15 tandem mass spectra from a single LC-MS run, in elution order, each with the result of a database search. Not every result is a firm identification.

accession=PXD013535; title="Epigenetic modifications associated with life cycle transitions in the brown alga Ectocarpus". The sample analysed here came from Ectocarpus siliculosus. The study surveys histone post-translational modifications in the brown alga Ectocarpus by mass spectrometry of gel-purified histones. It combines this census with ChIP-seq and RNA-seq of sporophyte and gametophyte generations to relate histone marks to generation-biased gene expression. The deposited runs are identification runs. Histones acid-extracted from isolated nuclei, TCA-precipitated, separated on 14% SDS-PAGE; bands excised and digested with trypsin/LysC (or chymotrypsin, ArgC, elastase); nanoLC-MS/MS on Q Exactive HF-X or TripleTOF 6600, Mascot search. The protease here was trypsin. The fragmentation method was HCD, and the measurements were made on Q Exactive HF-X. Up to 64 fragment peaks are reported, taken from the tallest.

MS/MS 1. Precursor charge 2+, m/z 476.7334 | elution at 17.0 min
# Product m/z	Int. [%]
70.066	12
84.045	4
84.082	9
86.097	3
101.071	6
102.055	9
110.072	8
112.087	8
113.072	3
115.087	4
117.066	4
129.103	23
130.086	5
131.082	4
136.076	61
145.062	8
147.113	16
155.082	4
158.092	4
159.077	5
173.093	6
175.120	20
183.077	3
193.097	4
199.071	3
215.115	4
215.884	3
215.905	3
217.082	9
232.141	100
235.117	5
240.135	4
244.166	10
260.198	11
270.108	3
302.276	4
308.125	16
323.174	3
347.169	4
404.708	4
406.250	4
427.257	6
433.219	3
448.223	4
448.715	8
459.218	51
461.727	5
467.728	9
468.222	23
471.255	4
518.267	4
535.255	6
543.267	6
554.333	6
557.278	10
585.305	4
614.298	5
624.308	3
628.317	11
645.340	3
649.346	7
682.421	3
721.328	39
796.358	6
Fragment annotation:
mz,ion
112.09,imm. R-NH3
117.07,a2
136.08,imm. Y
145.06,b2
158.09,y1-NH3
175.12,y1
215.12,y2-NH3
232.14,y2
308.13,b3
323.17,y6²⁺
347.17,y3
404.71,y7²⁺
433.22,y8²⁺
467.73,precursor-H2O²⁺
468.22,precursor-NH3²⁺
557.28,y5-NH3
628.32,y6-NH3
645.34,y6
721.33,b7
Assignment: SGYAGR[Methyl]DGR
Reliability: 80%
Competing matches: SGYAGRD[Methyl]GR (confidence 5%)

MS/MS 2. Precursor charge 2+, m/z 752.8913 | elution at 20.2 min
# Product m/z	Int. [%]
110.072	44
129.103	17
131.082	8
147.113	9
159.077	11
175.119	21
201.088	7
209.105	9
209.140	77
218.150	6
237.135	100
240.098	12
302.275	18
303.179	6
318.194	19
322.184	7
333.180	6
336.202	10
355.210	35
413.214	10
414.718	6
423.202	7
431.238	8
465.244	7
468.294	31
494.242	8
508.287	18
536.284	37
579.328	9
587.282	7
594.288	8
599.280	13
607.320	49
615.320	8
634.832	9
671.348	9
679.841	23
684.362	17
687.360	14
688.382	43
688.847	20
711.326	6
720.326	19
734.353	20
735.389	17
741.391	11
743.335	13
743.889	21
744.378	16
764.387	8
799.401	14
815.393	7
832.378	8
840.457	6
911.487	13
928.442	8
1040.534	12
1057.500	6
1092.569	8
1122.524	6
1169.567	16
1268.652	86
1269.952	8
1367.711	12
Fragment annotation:
mz,ion
110.07,imm. H
129.10,y1-H2O
147.11,y1
201.09,EA internal
209.14,a2
237.14,b2
318.19,b3-H2O
336.20,b3
413.21,y3
465.24,b4
594.29,b5
599.28,y5
615.32,b11²⁺
634.83,y11²⁺
679.84,b12²⁺
684.36,y12²⁺
741.39,y6
743.89,precursor-H2O²⁺
744.38,precursor-NH3²⁺
764.39,b7
840.46,y7
911.49,y8
1040.53,y9
1092.57,b10
1169.57,y10
1268.65,y11
1367.71,y12
Assignment: HVVEEAVK[Methyl]GEHEK
Reliability: 90%

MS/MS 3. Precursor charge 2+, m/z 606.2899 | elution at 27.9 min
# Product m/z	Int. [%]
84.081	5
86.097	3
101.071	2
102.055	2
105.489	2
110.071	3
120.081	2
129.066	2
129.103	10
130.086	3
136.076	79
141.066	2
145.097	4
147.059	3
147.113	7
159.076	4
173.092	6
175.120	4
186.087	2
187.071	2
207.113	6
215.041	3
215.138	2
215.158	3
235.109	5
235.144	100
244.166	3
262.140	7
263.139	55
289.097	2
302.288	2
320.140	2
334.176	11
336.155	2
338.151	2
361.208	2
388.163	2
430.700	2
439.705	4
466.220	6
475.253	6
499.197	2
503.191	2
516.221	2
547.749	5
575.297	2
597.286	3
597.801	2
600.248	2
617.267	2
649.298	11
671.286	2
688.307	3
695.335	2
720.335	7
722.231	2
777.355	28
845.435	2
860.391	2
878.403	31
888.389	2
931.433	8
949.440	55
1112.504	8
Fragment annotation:
mz,ion
84.08,imm. K-NH3
101.07,GA-CO internal
129.07,GA internal
129.10,y1-H2O
130.09,y1-NH3
136.08,imm. Y
141.07,TG-H2O internal
145.10,AT-CO internal
147.11,y1
159.08,TG internal
173.09,AT internal
207.11,YA-CO internal
235.11,YA internal
235.14,a2
262.14,y2
263.14,b2
289.10,C[Propionamide]N internal
334.18,b3
336.16,YAT internal
361.21,y3
388.16,C[Propionamide]NV internal
430.70,y8-H2O²⁺
439.71,y8²⁺
466.22,y9-H2O²⁺
475.25,y4
503.19,C[Propionamide]NVD internal
547.75,y10-H2O²⁺
597.29,precursor-H2O²⁺
649.30,y5
720.34,y6
777.36,y7
860.39,y8-H2O
878.40,y8
931.43,y9-H2O
949.44,y9
1112.50,y10
Assignment: VYATGAC[Propionamide]NVDK
Reliability: 90%

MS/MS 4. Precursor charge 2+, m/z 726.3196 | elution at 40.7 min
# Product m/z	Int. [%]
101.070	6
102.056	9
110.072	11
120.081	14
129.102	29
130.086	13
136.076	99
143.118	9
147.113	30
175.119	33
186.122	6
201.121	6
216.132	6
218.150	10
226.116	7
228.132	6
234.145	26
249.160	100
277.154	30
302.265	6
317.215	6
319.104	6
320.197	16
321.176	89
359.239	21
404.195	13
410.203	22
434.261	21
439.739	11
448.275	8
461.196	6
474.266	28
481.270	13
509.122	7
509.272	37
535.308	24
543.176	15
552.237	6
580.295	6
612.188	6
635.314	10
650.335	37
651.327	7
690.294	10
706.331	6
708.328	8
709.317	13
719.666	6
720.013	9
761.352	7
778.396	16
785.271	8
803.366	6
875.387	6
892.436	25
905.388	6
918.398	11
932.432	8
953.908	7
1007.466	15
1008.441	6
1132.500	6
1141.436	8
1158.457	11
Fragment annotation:
mz,ion
129.10,y1-H2O
130.09,y1-NH3
147.11,y1
319.10,b3
404.20,y3
690.29,y6
761.35,b7
803.37,y7
918.40,y8
Assignment: NGM[Oxidation]TIDIDGNPC[Carbamidomethyl]K selected as M+1
Reliability: 80%

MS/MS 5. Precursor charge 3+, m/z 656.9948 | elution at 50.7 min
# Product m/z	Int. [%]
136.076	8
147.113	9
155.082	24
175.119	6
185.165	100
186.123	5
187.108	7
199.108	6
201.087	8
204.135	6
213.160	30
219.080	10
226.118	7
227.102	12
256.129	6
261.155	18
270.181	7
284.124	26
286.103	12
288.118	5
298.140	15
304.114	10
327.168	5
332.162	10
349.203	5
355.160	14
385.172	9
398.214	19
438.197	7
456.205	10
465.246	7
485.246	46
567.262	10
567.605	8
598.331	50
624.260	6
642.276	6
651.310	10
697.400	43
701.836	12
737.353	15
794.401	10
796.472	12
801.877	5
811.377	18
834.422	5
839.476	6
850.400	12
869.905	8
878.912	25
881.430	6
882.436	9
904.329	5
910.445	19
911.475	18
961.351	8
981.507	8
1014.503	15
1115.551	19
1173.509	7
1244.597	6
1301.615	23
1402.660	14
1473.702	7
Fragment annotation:
mz,ion
147.11,y1
155.08,GP internal
185.17,a2
186.12,y2-H2O
187.11,y2-NH3
199.11,PE-CO internal
201.09,EA internal
204.14,y2
213.16,b2
227.10,PE internal
261.16,y3
270.18,b3
284.12,GPE internal
288.12,TGE internal
298.14,PEA internal
349.20,y7²⁺
355.16,GPEA internal
398.21,y4
456.21,PEATG internal
485.25,y5
598.33,y6
651.31,y13²⁺
697.40,y7
701.84,y14²⁺
737.35,y15²⁺
796.47,y8
801.88,y16²⁺
850.40,y17²⁺
869.91,y18-H2O²⁺
878.91,y18²⁺
1014.50,y10
1115.55,y11
1173.51,b12
1244.60,y12
1301.62,y13
1402.66,y14
1473.70,y15
Assignment: IVGPEATGETCDVVISHGGK
Reliability: 99%

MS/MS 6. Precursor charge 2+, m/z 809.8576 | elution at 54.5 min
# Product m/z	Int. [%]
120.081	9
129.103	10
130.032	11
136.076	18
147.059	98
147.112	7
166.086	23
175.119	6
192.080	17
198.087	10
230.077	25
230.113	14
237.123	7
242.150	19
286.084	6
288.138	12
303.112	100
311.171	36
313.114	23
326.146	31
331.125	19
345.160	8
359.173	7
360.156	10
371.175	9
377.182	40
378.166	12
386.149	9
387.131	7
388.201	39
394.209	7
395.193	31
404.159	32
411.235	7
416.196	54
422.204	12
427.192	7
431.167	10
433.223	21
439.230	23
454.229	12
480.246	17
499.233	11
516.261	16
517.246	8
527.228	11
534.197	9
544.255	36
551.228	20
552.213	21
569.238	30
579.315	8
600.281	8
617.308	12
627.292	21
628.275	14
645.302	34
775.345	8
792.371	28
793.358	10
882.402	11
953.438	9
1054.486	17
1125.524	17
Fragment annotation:
mz,ion
120.08,imm. F
129.10,y1-H2O
136.08,imm. Y
147.11,y1
230.08,b2
313.11,b3-H2O
331.13,b3
480.25,y4
579.32,y5
882.40,y7
953.44,y8
1054.49,y9
1125.52,y10
Assignment: DNTYATAC[Propionamide]EVGFEK
Reliability: 40%

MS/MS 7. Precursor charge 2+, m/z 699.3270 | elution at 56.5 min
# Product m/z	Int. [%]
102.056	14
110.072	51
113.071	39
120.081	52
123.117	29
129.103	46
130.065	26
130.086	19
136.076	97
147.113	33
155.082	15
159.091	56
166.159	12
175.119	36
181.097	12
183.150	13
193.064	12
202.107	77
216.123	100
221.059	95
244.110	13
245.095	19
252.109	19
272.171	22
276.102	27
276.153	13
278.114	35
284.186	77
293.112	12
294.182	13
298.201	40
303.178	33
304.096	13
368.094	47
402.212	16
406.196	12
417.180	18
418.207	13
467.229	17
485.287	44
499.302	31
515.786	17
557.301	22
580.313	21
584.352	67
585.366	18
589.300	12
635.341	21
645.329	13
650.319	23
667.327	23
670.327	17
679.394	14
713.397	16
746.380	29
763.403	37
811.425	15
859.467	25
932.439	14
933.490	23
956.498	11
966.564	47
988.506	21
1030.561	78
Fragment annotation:
mz,ion
102.06,imm. E
136.08,imm. Y
175.12,y1
278.11,b3
303.18,y2
418.21,y3
645.33,y5
670.33,y11²⁺
746.38,y6
859.47,y7
988.51,y8
Assignment: GGYMELTNIDQR selected as M+1
Reliability: 90%

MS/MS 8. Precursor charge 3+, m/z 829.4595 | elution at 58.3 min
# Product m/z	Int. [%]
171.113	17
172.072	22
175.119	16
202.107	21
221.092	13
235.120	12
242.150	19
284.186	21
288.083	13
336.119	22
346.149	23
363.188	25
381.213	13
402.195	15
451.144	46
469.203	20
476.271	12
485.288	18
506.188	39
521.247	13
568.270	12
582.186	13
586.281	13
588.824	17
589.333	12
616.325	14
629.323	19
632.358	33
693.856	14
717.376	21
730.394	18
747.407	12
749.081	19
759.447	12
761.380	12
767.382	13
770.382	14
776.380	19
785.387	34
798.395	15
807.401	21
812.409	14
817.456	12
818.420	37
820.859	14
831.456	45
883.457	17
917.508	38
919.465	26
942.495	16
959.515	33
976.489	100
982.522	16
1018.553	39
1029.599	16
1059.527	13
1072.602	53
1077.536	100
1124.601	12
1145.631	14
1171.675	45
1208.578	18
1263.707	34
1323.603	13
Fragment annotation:
mz,ion
171.11,b2
242.15,b3
632.36,y12²⁺
749.08,y22³⁺
883.46,b9
982.52,b10
1029.60,y10
1124.60,b12
1263.71,y12
Assignment: VAAPAKEDTVAAVPHGGTLVDLNLK
Reliability: 85%

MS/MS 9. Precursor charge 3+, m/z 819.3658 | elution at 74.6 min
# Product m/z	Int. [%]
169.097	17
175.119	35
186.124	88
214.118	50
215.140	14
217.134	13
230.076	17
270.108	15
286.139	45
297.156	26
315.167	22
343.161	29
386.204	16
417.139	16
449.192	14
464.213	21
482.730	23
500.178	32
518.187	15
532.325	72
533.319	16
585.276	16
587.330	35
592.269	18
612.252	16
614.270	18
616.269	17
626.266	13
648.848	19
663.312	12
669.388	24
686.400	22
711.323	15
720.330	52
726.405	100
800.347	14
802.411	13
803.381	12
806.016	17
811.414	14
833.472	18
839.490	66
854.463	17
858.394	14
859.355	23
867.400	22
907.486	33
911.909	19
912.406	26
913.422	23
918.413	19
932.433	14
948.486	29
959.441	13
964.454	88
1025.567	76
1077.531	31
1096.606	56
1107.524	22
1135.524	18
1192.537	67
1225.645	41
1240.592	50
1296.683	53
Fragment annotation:
mz,ion
186.12,a2
214.12,b2
270.11,PGD internal
286.14,VEG internal
315.17,a3
343.16,b3
464.21,y3
482.73,y8²⁺
592.27,y4
616.27,b6-H2O
663.31,y5
720.33,y6
867.40,y7
911.91,y17²⁺
912.41,y17²⁺ 13C
964.45,y8
1135.52,y10
1192.54,y11
Assignment: NVEGSFPGDM[Oxidation]TIGGNPFGAQW[Oxidation]DK
Reliability: 45%
Competing matches: NVEGSFP[Oxidation]GDMTIGGNPFGAQW[Oxidation]DK (confidence 30%)

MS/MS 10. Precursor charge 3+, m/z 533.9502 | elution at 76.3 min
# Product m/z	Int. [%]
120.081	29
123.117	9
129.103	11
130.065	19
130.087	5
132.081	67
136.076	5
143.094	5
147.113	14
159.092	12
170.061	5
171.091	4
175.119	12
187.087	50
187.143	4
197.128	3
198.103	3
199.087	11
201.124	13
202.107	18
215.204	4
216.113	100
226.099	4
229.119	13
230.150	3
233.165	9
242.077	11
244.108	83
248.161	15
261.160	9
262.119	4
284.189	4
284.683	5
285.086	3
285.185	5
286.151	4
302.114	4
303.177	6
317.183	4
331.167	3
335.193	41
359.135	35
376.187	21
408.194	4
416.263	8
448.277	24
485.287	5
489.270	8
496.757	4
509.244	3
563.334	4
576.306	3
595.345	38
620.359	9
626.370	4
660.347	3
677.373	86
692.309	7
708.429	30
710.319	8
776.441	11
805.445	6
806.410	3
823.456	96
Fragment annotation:
mz,ion
120.08,imm. F
175.12,y1
233.17,a2
261.16,b2
262.12,GGF internal
286.15,y2-NH3
303.18,y2
408.19,b3
416.26,y3
509.24,b4
563.33,y4
660.35,y6-NH3
677.37,y6
692.31,b6-H2O
710.32,b6
776.44,y7
Assignment: LFM[Oxidation]TSNLVGGFIQR selected as M+1
Reliability: 99%

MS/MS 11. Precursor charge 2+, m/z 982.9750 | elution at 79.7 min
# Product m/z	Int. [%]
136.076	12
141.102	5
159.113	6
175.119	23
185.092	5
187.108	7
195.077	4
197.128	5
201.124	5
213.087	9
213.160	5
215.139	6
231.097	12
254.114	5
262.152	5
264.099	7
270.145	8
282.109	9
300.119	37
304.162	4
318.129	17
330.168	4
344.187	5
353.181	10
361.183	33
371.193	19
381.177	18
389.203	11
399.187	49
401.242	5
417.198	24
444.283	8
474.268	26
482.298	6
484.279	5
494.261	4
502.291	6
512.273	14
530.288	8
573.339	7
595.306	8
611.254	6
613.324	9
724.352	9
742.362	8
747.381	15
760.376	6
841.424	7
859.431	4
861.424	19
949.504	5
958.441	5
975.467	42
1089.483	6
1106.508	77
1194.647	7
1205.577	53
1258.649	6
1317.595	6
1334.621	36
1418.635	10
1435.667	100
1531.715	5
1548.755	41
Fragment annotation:
mz,ion
159.11,SV-CO internal
175.12,y1
187.11,SV internal
197.13,IT-H2O internal
213.09,b2-H2O
213.16,VI internal
215.14,IT internal
231.10,b2
300.12,b3-H2O
304.16,y2
318.13,b3
330.17,TEV internal
361.18,y3
389.20,a4
399.19,b4-H2O
401.24,TSVI internal
417.20,b4
474.27,y4
502.29,a5
512.27,b5-H2O
530.29,b5
573.34,y5
613.32,b6-H2O
742.36,b7-H2O
747.38,y6
760.38,b7
841.42,b8-H2O
861.42,y7
958.44,y8-NH3
975.47,y8
1089.48,y9-NH3
1106.51,y9
1205.58,y10
1317.60,y11-NH3
1334.62,y11
1418.64,y12-NH3
1435.67,y12
1531.72,y13-NH3
1548.76,y13
Assignment: ETSVITEVMNNC[Propionamide]VLGER
Reliability: 90%

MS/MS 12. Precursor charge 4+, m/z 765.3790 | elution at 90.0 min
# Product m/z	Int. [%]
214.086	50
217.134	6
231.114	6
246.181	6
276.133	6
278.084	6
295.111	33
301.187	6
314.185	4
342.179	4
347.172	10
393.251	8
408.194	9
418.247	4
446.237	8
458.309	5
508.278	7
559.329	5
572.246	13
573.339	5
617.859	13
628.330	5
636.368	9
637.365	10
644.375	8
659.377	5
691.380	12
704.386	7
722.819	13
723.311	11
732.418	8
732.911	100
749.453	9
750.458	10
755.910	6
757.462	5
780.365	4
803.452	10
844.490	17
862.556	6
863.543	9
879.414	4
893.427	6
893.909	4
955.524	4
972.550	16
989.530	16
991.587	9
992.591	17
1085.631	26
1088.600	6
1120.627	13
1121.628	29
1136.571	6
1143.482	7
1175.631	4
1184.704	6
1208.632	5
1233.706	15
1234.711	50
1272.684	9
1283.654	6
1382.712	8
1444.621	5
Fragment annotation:
mz,ion
246.18,y2
572.25,b10²⁺
628.33,y11-NH3²⁺
704.39,y6
722.82,b13²⁺
803.45,y7
989.53,y8
1088.60,y9
1143.48,b10
1175.63,y10
1272.68,y11
1444.62,b13
Assignment: HSGSHFTLEM[Oxidation]PFGPPFPSVWVEDLTVK selected as M+1
Reliability: 75%
Competing matches: HSGSH[Oxidation]FTLEMPFGPPFPSVWVEDLTVK selected as M+1 (confidence 10%); H[Oxidation]SGSHFTLEMPFGPPFPSVWVEDLTVK selected as M+1 (confidence 5%)

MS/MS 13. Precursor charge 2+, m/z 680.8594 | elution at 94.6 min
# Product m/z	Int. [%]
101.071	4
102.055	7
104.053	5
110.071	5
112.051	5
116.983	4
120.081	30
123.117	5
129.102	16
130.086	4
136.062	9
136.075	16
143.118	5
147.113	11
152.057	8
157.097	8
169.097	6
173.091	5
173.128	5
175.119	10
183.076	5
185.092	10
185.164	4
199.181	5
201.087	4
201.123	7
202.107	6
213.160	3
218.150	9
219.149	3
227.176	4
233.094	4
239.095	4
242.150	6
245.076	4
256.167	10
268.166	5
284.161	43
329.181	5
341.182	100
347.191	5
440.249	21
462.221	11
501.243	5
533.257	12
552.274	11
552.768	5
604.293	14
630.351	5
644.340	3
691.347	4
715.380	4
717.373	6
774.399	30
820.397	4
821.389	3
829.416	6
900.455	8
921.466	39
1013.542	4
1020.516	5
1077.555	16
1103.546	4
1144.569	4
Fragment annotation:
mz,ion
102.06,imm. E
120.08,imm. F
129.10,y1-H2O
130.09,y1-NH3
147.11,y1
157.10,a2
173.09,EA-CO internal
183.08,EA-H2O internal
185.09,b2
201.09,EA internal
201.12,y2-NH3
218.15,y2
242.15,GLA internal
245.08,DE internal
256.17,a3
284.16,b3
329.18,y3-H2O
341.18,b4
347.19,y3
440.25,b5
462.22,y4
533.26,y5
604.29,y6
644.34,b7
717.37,y7
774.40,y8
921.47,y9
1077.56,y11
Assignment: [Formyl]-GVVGVFGLAADEAK
Reliability: 90%

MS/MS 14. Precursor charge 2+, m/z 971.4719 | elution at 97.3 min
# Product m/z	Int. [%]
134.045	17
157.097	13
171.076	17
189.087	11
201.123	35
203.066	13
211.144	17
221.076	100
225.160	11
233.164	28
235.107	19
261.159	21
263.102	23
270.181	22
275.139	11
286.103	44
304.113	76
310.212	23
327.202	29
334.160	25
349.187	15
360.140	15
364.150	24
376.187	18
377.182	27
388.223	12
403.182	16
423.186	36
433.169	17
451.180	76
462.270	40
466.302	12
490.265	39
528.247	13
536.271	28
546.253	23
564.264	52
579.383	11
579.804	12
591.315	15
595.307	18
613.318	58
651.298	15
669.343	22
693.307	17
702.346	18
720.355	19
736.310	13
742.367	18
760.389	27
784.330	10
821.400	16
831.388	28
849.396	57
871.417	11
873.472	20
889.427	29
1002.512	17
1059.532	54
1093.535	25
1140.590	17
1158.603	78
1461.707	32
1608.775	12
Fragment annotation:
mz,ion
134.05,y1
157.10,b2
203.07,y2-H2O
221.08,y2
270.18,b3
286.10,STD-H2O internal
304.11,STD internal
310.21,PLV internal
327.20,b4
334.16,y3
360.14,TEE internal
364.15,TDF internal
376.19,DFI internal
403.18,VSTD internal
451.18,GYTE internal
462.27,a5
490.27,b5
591.32,b6
613.32,PLVSTD internal
702.35,b7-H2O
720.36,b7
784.33,y7
821.40,a8
831.39,b8-H2O
849.40,b8
1059.53,b10
1093.54,y10
1140.59,b11-H2O
1158.60,b11
1461.71,b14
1608.78,b15
Assignment: GVIGYTEEPLVSTDFISD
Reliability: 99%

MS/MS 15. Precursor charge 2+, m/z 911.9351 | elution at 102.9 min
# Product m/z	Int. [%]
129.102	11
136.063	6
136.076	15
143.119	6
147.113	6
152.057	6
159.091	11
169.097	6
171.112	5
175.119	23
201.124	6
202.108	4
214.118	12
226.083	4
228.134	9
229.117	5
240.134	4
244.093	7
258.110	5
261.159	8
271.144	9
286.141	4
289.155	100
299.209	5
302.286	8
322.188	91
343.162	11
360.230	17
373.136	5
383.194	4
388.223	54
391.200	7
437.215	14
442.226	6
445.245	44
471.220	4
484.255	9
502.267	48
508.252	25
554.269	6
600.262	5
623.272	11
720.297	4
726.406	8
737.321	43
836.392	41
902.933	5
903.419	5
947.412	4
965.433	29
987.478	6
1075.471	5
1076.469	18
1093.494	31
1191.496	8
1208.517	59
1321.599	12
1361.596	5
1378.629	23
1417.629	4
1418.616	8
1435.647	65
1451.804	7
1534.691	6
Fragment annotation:
mz,ion
143.12,GL-CO internal
171.11,GL internal
175.12,y1
201.12,LD-CO internal
214.12,VN internal
228.13,GGL internal
229.12,LD internal
244.09,DQ internal
258.11,QE internal
261.16,a2
271.14,b2-H2O
286.14,GLD internal
289.16,b2
322.19,y2
343.16,EVN internal
360.23,a3
373.14,DQE internal
388.22,b3
437.22,y3
445.25,b4
471.22,QEVN internal
484.26,b5-H2O
502.27,b5
508.25,y4
720.30,y6-NH3
737.32,y6
836.39,y7
902.93,precursor-H2O²⁺
903.42,precursor-NH3²⁺
965.43,y8
987.48,b9
1076.47,y9-NH3
1093.49,y9
1191.50,y10-NH3
1208.52,y10
1321.60,y11
1361.60,y12-NH3
1378.63,y12
1417.63,y13-H2O
1418.62,y13-NH3
1435.65,y13
Assignment: [Formyl]-IFVGGLDQEVNDADFR
Reliability: 90%